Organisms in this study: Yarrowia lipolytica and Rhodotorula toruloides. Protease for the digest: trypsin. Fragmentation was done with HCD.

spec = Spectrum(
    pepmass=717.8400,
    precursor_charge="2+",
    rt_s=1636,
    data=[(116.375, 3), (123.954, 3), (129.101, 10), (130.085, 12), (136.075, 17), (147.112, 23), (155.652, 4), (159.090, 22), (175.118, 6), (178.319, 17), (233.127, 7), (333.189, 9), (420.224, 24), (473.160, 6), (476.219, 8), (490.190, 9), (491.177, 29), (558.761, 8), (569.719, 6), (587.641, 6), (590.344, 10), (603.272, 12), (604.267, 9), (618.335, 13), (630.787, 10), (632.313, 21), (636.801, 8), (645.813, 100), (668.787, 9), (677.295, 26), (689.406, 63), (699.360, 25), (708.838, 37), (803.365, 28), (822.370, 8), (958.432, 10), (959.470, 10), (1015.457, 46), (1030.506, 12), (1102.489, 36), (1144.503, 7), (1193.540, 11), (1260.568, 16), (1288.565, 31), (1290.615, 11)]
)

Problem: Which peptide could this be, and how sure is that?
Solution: GSPYARPGNDSWK - 99%

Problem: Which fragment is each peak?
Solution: y1-H2O = 129.101, y1-NH3 = 130.085, immonium Y = 136.075, y1 = 147.112, immonium W = 159.090, y2 = 333.189, y3 = 420.224, b5 = 476.219, b6 = 632.313, y11-H2O^2+ = 636.801, y11^2+ = 645.813, prec-H2O^2+ = 708.838, y7 = 803.365, y8 = 959.470, b10 = 1015.457, y9 = 1030.506, b11 = 1102.489, a12 = 1260.568, b12 = 1288.565, y11 = 1290.615

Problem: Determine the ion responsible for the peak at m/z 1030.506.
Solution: m/z 1030.506 corresponds to y9, i.e. the last 9 residues (ARPGNDSWK), charge 1+.

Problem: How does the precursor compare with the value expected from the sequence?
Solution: The m/z calculates to 717.8417, so the error is -2.3 ppm.

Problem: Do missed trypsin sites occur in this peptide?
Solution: Zero.